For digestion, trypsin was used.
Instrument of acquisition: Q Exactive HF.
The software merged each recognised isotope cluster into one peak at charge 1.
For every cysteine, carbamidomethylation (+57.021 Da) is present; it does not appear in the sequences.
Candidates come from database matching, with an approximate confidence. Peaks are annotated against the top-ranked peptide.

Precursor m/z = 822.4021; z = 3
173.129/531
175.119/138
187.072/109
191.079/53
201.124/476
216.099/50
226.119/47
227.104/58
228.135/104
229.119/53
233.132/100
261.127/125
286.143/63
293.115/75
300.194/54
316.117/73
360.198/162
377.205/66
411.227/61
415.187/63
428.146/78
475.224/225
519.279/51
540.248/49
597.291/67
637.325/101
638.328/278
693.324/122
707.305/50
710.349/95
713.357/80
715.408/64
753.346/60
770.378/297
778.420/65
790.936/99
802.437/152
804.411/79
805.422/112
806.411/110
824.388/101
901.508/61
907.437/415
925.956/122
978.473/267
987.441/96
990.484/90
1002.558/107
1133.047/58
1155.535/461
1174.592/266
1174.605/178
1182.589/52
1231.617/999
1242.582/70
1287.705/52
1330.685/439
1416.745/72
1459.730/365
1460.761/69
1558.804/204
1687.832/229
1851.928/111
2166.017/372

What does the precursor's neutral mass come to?
(m/z − 1.00728) × 3 = 2464.184 Da.

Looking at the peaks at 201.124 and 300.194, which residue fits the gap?
A gap of 99.070 fits valine (V), residue mass 99.068.

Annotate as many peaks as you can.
{"175.119": "y1 +R", "519.279": "y4 +CIA", "713.357": "y6 +GH", "770.378": "y7 +G", "907.437": "y8 +H", "978.473": "y9 +A", "1174.592": "y11 +PV", "1231.617": "y12 +G", "1330.685": "y13 +V", "1459.730": "y14 +E", "1558.804": "y15 +V", "1687.832": "y16 +E", "925.956": "y17²⁺ +Y", "990.484": "y18²⁺ +E", "2166.017": "y20 +GE", "1133.047": "y21²⁺ +V", "201.124": "b2 +SL", "300.194": "b3 +V", "753.346": "y7-NH3", "597.291": "b6-H2O", "173.129": "a2", "187.072": "int. GE", "229.119": "int. EV", "286.143": "int. VGE", "293.115": "int. EY", "316.117": "int. GEE", "415.187": "int. VGEE"}

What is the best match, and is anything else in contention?
SLVGEEYEVEVGPVAHGGHCIAR
Confidence in the match: 99%
Runners-up: none in contention

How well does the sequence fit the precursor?
With a calculated m/z of 822.4008, the error comes to +1.6 ppm.

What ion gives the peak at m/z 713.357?
m/z 713.357: y6, the last 6 residues (GHCIAR), charge 1+.